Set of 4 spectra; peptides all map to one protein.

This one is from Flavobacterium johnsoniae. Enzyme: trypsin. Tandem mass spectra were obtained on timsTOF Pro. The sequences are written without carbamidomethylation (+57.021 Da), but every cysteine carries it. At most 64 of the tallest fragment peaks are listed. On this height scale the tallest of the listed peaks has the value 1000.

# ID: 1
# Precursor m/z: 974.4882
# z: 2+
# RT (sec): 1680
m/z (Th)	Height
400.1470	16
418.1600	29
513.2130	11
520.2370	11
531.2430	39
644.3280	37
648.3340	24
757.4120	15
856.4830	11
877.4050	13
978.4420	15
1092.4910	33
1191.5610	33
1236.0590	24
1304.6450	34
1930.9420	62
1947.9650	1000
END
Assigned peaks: y4+ = 520.2370, y5+ = 648.3340, y7+ = 877.4050, y8+ = 978.4420, y9+ = 1092.4910, y10+ = 1191.5610, y11+ = 1304.6450, b4+ = 418.1600, b5+ = 531.2430, b6+ = 644.3280, b7+ = 757.4120, b8+ = 856.4830, b4-H2O+ = 400.1470, parent+ = 1947.9650
First choice: NSTDIILVNTNDKTEDR (prob. 99%)

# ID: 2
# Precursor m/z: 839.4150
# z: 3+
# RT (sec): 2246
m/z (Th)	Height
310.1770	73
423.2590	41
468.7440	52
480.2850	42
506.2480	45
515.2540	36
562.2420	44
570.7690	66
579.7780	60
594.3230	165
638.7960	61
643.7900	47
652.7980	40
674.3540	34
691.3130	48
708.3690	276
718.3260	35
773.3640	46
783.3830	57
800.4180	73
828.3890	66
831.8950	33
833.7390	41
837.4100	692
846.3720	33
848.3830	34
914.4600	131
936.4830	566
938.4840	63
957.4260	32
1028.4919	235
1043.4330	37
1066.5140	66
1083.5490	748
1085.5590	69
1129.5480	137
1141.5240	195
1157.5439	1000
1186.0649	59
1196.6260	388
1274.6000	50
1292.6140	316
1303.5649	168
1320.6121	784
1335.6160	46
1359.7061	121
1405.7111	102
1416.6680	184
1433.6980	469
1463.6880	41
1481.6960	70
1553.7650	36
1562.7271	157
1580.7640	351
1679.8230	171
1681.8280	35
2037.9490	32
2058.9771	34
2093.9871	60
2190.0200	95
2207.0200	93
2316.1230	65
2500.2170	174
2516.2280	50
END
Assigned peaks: y2+ = 310.1770, y3+ = 423.2590, y4+ = 480.2850, y5+ = 594.3230, y6+ = 708.3690, y7+ = 837.4100, y8+ = 936.4830, y8++ = 468.7440, y9+ = 1083.5490, y10+ = 1196.6260, y11+ = 1359.7061, y19+ = 2316.1230, b7+ = 800.4180, b8+ = 914.4600, b9+ = 1028.4919, b10+ = 1157.5439, b11+ = 1320.6121, b12+ = 1433.6980, b13+ = 1580.7640, b14+ = 1679.8230, b18+ = 2093.9871, y9-NH3+ = 1066.5140, b7-NH3+ = 783.3830, b9-NH3++ = 506.2480, b10-NH3++ = 570.7690, b11-NH3+ = 1303.5649, b12-NH3+ = 1416.6680, b14-NH3++ = 831.8950, b19-NH3+ = 2190.0200, a10+ = 1129.5480, a11+ = 1292.6140, parent-NH3+++ = 833.7390, parent+ = 2516.2280
First choice: VTIKDDQNNEYLFVENNGIYK (prob. 99%)

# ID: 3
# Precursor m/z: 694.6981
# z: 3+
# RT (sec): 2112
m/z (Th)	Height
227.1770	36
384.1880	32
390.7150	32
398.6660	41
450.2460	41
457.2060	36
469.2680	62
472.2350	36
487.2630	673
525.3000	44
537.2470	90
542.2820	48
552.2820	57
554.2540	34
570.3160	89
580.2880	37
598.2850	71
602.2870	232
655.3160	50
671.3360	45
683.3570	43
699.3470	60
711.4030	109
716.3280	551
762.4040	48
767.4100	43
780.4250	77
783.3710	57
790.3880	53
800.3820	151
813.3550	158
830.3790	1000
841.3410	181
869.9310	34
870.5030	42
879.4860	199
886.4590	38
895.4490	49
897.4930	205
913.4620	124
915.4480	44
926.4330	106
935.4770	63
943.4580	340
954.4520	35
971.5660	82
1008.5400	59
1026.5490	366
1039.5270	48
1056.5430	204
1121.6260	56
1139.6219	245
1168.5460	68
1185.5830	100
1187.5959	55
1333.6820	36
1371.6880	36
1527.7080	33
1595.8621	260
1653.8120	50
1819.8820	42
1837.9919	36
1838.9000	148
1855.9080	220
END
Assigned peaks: y4+ = 487.2630, y5+ = 602.2870, y6+ = 716.3280, y7+ = 830.3790, y8+ = 943.4580, y8++ = 472.2350, y9+ = 1056.5430, y10+ = 1185.5830, y12+ = 1371.6880, y15+ = 1653.8120, y17+ = 1855.9080, b2+ = 227.1770, b7+ = 711.4030, b9+ = 897.4930, b10+ = 1026.5490, b11+ = 1139.6219, y7-NH3+ = 813.3550, y8-NH3+ = 926.4330, y9-NH3+ = 1039.5270, y10-NH3+ = 1168.5460, y14-NH3++ = 790.3880, y17-NH3+ = 1838.9000, b8-H2O+ = 780.4250, b9-H2O+ = 879.4860, b10-H2O+ = 1008.5400, b11-H2O+ = 1121.6260, internal-TGPQ = 384.1880, internal-INND = 457.2060
First choice: IITTGPQSVELINNDPNTR (prob. 99%)

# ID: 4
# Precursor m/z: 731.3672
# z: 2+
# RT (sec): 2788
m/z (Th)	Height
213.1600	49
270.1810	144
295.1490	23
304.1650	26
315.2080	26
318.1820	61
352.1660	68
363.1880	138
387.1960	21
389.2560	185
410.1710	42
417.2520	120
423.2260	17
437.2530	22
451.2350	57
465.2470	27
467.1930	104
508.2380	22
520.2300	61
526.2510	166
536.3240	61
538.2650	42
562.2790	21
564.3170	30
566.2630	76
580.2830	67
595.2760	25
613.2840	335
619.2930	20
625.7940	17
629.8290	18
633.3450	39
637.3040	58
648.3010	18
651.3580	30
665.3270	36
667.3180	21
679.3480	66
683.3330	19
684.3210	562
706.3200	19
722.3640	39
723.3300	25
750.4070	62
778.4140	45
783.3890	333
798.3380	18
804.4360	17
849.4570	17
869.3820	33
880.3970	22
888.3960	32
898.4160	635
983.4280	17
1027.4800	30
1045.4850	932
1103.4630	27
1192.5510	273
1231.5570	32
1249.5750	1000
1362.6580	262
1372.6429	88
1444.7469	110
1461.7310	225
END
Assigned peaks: y3+ = 363.1880, y4+ = 526.2510, y5+ = 613.2840, y6+ = 684.3210, y7+ = 783.3890, y8+ = 898.4160, y9+ = 1045.4850, y10+ = 1192.5510, y11+ = 1249.5750, y12+ = 1362.6580, b2+ = 213.1600, b3+ = 270.1810, b4+ = 417.2520, b5+ = 564.3170, b6+ = 679.3480, b7+ = 778.4140, b8+ = 849.4570, y4-H2O+ = 508.2380, y5-H2O+ = 595.2760, y9-H2O+ = 1027.4800, y11-H2O+ = 1231.5570, a4+ = 389.2560, a5+ = 536.3240, parent-H2O++ = 722.3640, parent+ = 1461.7310, internal-IGF = 318.1820, internal-GFF = 352.1660, internal-FFD = 410.1710, internal-IGFF = 465.2470, internal-GFFD = 467.1930
First choice: VIGFFDVASYSEK (prob. 99%)

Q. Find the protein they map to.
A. Hypothetical lipoprotein (Fjoh_1435, A5FK08).

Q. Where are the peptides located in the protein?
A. VTIKDDQNNEYLFVENNGIYK (73-93), IITTGPQSVELINNDPNTR (184-202), NSTDIILVNTNDKTEDR (209-225), VIGFFDVASYSEK (296-308).

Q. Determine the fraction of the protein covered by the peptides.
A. Covered: 70 of 391 residues = 18%.